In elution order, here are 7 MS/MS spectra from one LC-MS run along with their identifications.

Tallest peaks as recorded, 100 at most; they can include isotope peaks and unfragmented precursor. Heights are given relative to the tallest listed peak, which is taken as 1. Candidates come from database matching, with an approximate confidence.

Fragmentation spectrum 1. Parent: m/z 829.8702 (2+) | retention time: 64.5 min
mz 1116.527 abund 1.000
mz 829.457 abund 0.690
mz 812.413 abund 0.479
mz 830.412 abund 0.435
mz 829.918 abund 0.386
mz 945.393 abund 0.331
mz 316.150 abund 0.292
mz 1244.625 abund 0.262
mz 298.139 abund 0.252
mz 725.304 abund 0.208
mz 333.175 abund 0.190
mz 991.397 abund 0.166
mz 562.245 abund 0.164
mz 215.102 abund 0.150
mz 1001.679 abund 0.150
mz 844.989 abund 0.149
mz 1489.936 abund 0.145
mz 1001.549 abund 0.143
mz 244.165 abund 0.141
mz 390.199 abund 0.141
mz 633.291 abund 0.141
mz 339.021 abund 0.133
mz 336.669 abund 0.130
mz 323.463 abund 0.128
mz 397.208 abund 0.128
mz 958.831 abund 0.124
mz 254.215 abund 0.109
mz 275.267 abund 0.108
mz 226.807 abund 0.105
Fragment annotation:
y3 +EGK	333.175
y4 +G	390.199
y6 +GD	562.245
y7 +Y	725.304
y9 +GY	945.393
y3-NH3	316.150
Best hit: ATAGLGNEGYYGDGEGK
Assignment confidence: probable, 90%

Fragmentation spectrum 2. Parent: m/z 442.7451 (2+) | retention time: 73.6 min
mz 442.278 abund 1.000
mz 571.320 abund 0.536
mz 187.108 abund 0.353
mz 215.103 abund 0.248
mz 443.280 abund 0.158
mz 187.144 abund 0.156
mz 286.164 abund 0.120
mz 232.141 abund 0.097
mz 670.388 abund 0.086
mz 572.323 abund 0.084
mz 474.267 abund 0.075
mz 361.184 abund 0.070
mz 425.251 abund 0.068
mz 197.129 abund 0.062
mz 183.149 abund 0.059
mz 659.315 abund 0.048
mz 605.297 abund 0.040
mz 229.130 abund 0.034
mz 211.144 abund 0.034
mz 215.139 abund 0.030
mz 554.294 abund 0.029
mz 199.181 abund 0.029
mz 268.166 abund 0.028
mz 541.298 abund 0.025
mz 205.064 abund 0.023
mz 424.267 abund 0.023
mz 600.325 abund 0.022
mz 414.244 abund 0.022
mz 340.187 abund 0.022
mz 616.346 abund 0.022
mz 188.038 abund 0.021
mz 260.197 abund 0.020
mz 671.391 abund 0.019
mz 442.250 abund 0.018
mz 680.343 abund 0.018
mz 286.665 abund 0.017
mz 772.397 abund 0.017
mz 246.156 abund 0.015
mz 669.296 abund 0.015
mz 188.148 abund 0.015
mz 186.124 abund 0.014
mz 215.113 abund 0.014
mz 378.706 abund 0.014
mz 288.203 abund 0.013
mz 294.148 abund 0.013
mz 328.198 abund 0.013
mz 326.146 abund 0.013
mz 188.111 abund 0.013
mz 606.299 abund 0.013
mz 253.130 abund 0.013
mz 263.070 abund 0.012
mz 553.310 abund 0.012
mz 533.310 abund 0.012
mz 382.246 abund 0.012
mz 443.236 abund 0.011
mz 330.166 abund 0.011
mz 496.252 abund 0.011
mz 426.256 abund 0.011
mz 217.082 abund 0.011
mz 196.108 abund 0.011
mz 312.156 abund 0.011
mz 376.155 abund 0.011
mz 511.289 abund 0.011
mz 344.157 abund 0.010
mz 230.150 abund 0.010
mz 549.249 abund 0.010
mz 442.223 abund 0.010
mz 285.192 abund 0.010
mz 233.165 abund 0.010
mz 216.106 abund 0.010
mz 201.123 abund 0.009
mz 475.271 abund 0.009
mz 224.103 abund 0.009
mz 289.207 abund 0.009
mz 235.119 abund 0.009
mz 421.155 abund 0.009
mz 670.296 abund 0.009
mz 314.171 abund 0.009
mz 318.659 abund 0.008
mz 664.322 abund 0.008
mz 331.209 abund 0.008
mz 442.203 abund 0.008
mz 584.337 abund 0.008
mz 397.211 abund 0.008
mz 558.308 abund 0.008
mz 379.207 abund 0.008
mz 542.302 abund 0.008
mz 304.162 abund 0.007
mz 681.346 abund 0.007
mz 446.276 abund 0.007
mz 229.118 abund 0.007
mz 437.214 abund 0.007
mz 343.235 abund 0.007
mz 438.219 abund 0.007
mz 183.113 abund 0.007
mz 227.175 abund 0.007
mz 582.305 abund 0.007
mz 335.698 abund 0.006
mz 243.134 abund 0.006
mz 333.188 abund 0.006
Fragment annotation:
y2 +GR	232.141
y3 +E	361.184
y4 +L	474.267
y5 +P	571.320
y5^2	286.164
y6 +V	670.388
y6^2	335.698
b2 +DV	215.103
b3 +V	314.171
y2-NH3	215.113
y3-NH3	344.157
y5-H2O	553.310
y5-NH3	554.294
a2	187.108
int. PL-CO	183.149
int. VP	197.129
int. PL	211.144
int. LE-CO	215.139
int. LE	243.134
int. PLE	340.187
int. PLEG	397.211
a2 M+1	188.111
b2 M+1	216.106
y5^2 M+1	286.665
y4 M+1	475.271
y5 M+1	572.323
y6 M+1	671.391
Best hit: DVVPLEGR
Assignment confidence: secure, 99%

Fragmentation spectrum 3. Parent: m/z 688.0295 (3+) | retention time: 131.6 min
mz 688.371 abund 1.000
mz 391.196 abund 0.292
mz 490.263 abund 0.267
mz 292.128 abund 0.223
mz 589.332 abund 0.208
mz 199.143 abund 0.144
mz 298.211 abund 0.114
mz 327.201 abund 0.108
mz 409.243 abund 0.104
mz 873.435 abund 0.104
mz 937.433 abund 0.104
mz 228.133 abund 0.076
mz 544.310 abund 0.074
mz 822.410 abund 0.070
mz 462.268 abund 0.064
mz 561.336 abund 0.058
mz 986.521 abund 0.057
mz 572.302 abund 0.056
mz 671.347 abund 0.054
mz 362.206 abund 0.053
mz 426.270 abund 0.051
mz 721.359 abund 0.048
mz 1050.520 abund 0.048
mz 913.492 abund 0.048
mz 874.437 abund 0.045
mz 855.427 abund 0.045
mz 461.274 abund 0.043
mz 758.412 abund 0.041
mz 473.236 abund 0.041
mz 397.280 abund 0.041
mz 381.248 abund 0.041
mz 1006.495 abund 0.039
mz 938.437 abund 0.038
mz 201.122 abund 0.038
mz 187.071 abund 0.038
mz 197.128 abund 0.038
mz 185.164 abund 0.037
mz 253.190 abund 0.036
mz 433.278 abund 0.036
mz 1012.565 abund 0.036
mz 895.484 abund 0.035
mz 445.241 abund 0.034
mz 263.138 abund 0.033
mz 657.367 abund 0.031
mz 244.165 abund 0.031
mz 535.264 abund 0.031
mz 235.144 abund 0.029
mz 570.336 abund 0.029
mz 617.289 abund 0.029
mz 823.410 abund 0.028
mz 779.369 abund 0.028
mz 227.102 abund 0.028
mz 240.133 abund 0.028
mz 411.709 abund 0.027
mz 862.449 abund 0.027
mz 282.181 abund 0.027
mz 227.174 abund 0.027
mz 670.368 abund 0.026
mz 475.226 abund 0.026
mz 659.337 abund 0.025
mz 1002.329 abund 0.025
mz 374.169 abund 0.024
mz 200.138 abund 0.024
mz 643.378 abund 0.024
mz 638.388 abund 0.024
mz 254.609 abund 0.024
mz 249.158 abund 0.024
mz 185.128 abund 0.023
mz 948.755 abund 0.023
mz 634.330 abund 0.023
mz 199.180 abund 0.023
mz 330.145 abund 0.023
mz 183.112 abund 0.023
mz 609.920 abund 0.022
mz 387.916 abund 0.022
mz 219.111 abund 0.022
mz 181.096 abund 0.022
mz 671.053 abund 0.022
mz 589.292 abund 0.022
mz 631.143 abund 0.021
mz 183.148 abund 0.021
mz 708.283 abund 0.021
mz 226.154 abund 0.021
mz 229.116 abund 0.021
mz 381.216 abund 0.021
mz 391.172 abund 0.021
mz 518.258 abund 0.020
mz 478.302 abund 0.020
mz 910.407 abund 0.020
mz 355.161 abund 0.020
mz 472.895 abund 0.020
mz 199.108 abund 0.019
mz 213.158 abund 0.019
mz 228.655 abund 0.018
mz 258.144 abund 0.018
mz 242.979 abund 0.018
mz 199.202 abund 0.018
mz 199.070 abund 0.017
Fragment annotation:
y4	535.264
y5 +V	634.330
y6 +S	721.359
y7 +T	822.410
y7^2	411.709
y8 +D	937.433
y9 +I	1050.520
b2 +EK	258.144
b9	913.492
b10 +V	1012.565
y5-CH4SO	570.336
y6-CH4SO	657.367
y7-CH4SO	758.412
y8-CH4SO	873.435
y9-CH4SO	986.521
b2-H2O	240.133
b6-H2O	638.388
b9-H2O	895.484
y7 M+1	823.410
y8-CH4SO M+1	874.437
y8 M+1	938.437
Best hit: EKTALLAGEVIDTSVM(ox)NVR
Assignment confidence: probable, 90%

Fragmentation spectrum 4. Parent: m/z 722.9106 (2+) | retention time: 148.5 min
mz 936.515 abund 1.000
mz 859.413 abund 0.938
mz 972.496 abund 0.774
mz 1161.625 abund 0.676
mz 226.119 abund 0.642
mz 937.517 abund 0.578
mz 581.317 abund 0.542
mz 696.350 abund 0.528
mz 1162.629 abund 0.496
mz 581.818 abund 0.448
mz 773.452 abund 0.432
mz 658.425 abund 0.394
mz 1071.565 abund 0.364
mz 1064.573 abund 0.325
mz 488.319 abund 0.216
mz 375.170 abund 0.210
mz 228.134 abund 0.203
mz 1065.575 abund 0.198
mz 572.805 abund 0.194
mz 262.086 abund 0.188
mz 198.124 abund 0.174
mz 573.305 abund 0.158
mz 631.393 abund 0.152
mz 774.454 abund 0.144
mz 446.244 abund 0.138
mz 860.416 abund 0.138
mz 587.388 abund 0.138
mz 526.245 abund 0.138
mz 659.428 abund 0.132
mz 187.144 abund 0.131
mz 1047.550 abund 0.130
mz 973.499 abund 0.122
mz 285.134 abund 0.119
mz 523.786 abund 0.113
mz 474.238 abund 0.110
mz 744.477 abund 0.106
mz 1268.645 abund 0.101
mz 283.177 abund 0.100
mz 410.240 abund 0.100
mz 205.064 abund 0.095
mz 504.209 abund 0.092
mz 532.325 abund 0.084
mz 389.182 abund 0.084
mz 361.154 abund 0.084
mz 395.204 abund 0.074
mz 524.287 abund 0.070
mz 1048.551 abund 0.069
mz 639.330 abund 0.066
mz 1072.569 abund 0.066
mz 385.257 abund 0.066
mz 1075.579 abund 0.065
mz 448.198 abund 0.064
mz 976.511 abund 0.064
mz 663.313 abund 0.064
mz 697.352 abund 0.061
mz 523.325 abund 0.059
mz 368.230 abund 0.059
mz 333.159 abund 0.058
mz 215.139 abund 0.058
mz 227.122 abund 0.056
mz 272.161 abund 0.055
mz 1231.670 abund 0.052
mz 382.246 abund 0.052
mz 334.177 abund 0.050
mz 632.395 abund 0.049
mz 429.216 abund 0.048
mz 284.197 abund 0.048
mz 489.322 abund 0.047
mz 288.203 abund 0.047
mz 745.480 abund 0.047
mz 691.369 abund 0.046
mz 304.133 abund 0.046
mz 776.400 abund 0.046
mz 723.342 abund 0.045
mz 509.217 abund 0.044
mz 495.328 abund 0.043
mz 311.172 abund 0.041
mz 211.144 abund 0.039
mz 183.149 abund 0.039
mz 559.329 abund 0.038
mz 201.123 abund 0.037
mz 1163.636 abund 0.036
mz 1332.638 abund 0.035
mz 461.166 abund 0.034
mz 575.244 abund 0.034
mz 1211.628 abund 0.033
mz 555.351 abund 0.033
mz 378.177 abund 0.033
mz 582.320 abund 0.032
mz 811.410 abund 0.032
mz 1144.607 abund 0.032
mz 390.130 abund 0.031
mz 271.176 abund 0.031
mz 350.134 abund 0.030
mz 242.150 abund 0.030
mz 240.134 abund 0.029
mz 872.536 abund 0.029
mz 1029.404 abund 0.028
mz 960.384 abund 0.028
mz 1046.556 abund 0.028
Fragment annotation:
y2 +LR	288.203
y4 +SL	488.319
y5 +V	587.388
y6 +A	658.425
y7 +D	773.452
y8 +Y	936.515
y9 +Q	1064.573
y10 +P	1161.625
y10^2	581.317
b3 +LGL	284.197
y2-NH3	271.176
y9-H2O	1046.556
y9-NH3	1047.550
y9-H2O^2	523.786
y10-NH3	1144.607
y10-NH3^2	572.805
int. YDA	350.134
int. PQY	389.182
int. PQYD	504.209
int. PQYDA	575.244
y4 M+1	489.322
y9-H2O^2 M+1	524.287
y10-NH3^2 M+1	573.305
y10^2 M+1	581.818
y10^2 M+2	582.320
y6 M+1	659.428
y7 M+1	774.454
y8 M+1	937.517
y9-NH3 M+1	1048.551
y9 M+1	1065.575
y10 M+1	1162.629
y10 M+2	1163.636
Best hit: LGLPQYDAVSLLR
Assignment confidence: secure, 99%
Likely co-fragmented peptide: LGGM(ox)VLYGIMGYR (2+, m/z 723.37): b3 228.134, b4 375.170, y3 395.204, b5 474.238, y4 526.245, y5 639.330, y6 696.350, y7 859.413, y8 972.496, y9 1071.565, y12 1332.638

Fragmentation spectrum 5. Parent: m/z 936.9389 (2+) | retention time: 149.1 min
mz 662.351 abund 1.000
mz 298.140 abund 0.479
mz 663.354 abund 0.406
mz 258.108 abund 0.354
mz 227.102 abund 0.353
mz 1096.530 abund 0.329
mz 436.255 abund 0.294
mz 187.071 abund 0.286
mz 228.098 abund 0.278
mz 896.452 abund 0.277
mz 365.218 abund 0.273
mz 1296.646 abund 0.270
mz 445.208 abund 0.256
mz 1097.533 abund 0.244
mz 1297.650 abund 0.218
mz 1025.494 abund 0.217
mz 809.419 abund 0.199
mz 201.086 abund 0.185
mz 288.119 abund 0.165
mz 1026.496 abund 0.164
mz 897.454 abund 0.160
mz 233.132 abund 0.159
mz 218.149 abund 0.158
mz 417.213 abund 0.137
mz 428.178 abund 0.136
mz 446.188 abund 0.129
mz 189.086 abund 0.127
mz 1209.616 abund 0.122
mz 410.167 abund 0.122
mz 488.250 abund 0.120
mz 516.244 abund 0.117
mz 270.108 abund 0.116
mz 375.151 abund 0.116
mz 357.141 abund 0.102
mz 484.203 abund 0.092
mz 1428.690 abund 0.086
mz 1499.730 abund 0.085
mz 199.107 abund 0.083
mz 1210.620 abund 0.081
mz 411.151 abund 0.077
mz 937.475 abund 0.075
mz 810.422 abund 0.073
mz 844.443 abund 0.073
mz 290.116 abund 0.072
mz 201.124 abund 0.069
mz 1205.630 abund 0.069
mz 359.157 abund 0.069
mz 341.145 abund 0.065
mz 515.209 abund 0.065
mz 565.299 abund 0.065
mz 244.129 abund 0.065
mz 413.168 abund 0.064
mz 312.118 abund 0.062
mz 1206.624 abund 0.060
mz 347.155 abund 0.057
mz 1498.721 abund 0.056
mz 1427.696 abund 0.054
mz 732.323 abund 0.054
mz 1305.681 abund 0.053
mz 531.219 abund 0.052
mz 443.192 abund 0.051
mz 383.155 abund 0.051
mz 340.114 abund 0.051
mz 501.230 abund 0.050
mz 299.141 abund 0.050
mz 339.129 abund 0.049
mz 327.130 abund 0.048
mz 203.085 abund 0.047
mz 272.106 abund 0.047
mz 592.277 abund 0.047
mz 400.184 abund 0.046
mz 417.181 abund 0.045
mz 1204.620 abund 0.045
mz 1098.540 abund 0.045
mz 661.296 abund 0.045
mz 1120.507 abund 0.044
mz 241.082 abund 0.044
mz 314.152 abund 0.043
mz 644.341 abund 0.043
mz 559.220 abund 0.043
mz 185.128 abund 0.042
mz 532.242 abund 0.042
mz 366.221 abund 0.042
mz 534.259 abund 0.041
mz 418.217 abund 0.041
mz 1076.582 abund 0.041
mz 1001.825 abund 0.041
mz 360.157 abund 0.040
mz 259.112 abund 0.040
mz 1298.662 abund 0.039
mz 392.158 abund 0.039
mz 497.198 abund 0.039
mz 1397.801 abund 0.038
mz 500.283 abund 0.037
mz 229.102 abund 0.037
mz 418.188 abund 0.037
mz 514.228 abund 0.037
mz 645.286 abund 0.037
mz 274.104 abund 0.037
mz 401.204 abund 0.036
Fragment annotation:
y2 +AK	218.149
y3 +F	365.218
y4 +A	436.255
y5 +E	565.299
y6 +P	662.351
y7 +F	809.419
y8 +S	896.452
y9 +E	1025.494
y10 +A	1096.530
y11 +L	1209.616
y12 +S	1296.646
y13 +M	1427.696
y14 +A	1498.721
b2 +ST	189.086
b4 +GE	375.151
b5 +A	446.188
y2-NH3	201.124
y6-H2O	644.341
b3-H2O	228.098
b4-H2O	357.141
b5-H2O	428.178
b6-H2O	559.220
a4	347.155
int. LA	185.128
int. GE	187.071
int. PE-CO	199.107
int. EA	201.086
int. AM	203.085
int. PE	227.102
int. GEA	258.108
int. TGE-H2O	270.108
int. AMS-H2O	272.106
int. TGE	288.119
int. AMS	290.116
int. PEA	298.140
int. TGEA	359.157
int. SLAE	401.204
int. FPEA	445.208
int. PEAFA	516.244
b3-H2O M+1	229.102
int. GEA M+1	259.112
int. PEA M+1	299.141
y3 M+1	366.221
y6 M+1	663.354
y7 M+1	810.422
y8 M+1	897.454
y9 M+1	1026.496
y10 M+1	1097.533
y10 M+2	1098.540
y11 M+1	1210.620
y12 M+1	1297.650
y12 M+2	1298.662
y13 M+1	1428.690
y14 M+1	1499.730
Best hit: STGEAMSLAESFPEAFAK
Assignment confidence: secure, 99%

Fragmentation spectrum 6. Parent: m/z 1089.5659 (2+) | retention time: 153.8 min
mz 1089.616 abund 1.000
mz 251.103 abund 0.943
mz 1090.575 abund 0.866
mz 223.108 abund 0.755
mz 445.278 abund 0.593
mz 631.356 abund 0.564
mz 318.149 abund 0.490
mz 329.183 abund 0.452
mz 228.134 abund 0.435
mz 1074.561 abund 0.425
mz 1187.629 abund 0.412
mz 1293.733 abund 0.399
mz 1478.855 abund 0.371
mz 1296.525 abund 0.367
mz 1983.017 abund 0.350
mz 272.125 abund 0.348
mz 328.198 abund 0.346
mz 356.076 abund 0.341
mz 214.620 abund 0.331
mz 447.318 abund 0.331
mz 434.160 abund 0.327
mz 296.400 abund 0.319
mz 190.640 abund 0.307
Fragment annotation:
y4	445.278
y5 +W	631.356
y10	1074.561
y11 +L	1187.629
b2 +SY	251.103
y3-H2O	328.198
y3-NH3	329.183
a2	223.108
int. LN	228.134
int. AEA	272.125
Best hit: SYLNAQSNLLTAEAAWVQAK
Assignment confidence: probable, 90%

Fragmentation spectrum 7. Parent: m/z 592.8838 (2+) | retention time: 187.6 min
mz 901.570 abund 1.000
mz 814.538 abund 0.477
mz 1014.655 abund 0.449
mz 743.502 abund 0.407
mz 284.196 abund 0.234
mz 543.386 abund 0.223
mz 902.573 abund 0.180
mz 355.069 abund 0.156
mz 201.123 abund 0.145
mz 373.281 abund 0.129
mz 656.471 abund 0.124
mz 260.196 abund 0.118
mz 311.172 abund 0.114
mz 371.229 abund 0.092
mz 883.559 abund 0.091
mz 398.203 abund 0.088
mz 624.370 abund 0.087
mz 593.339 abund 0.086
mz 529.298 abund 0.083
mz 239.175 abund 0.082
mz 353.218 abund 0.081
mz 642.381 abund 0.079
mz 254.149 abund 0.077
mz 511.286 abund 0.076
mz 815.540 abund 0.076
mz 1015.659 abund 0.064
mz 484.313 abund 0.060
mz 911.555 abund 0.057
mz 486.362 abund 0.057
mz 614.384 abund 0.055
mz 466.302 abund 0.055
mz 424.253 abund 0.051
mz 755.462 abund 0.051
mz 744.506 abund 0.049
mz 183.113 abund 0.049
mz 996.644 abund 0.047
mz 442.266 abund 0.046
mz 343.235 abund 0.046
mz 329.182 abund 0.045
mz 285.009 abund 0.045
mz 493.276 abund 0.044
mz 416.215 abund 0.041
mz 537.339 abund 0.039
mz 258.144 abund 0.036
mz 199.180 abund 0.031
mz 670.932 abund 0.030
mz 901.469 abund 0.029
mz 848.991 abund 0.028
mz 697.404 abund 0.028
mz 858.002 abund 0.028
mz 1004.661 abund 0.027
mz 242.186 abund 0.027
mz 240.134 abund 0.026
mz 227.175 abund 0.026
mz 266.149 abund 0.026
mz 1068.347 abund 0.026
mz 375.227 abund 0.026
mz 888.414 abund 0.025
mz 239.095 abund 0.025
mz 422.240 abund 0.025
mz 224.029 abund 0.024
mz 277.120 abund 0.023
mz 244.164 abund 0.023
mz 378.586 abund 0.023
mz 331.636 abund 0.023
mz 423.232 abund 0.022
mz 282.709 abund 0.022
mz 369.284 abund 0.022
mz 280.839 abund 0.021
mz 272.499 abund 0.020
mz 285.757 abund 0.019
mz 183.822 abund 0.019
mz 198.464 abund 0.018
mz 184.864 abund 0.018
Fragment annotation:
y2 +LK	260.196
y3 +L	373.281
y4 +L	486.362
y5 +G	543.386
y6 +L	656.471
y7 +S	743.502
y8 +A	814.538
y9 +S	901.570
y10 +L	1014.655
b3 +GIL	284.196
b4 +S	371.229
b5 +A	442.266
b6 +S	529.298
b7 +L	642.381
y2-H2O	242.186
y9-H2O	883.559
y10-H2O	996.644
b4-H2O	353.218
b5-H2O	424.253
b6-H2O	511.286
b7-H2O	624.370
a4	343.235
a7	614.384
int. LS-H2O	183.113
int. IL-CO	199.180
int. LS	201.123
int. IL	227.175
int. SLG-H2O	240.134
int. SLG	258.144
int. ASLG	329.182
y7 M+1	744.506
y8 M+1	815.540
y9 M+1	902.573
y10 M+1	1015.659
Best hit: GILSASLGLLLK
Assignment confidence: secure, 99%

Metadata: The sample was sourced from Chlorobaculum tepidum TLS. Sample conditions: material: whole cell lysate; time: 20 hours post incubation. Proteolysis was carried out with trypsin. Fragmented by HCD.